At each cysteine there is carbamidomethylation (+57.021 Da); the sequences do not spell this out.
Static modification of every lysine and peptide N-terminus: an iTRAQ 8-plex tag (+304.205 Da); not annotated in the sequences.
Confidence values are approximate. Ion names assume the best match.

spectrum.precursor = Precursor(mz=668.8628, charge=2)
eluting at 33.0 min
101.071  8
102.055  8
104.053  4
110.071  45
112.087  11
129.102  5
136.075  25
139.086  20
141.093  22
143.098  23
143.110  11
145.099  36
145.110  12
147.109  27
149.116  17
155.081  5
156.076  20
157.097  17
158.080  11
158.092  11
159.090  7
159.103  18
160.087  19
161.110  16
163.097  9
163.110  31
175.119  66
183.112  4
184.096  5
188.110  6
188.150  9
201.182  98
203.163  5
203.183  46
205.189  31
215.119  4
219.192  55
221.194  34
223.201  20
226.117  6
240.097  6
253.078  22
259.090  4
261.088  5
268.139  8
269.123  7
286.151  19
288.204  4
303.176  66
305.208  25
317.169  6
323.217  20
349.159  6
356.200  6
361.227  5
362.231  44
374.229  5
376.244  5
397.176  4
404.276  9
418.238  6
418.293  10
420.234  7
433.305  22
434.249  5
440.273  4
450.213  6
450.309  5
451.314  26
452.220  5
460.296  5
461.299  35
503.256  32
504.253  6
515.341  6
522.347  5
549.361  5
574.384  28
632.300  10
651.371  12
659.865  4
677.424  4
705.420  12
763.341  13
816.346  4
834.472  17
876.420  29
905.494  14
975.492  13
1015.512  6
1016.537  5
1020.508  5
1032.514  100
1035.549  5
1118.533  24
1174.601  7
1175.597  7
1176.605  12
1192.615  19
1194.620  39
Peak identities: 175.119 y1, 303.176 y2, 503.256 y4, 632.300 y5, 763.341 y6, 876.420 y7, 975.492 y8, 362.231 b1, 461.299 b2, 574.384 b3, 705.420 b4, 834.472 b5, 905.494 b6, 158.092 y1-NH3, 286.151 y2-NH3, 1016.537 b7-H2O, 433.305 a2, 659.865 prec-H2O++, 101.071 immonium Q, 102.055 immonium E, 104.053 immonium M, 112.087 immonium R-NH3
Shortlist:
1) GVLMEAEQR (confidence 0.99)
Mods: only the fixed ones
Precursor error: -1.0 ppm
Explained intensity: 28%
Backbone bonds with an ion: 8 of 8
Protein: Protein kinase C and casein kinase substrate in neurons protein 2 (C7M84_007727, A0A3R7M5X2)
Protein positions: 84-92
Species: Penaeus vannamei
Stretches of unproven order: none

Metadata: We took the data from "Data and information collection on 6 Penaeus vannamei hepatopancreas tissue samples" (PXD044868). The sample is from Penaeus vannamei. Conditions of this sample: material: hepatopancreas; treatment: white spot syndrome virus infection; time: 12 h post infection. Protein cleavage by trypsin. Measured on Q Exactive HF.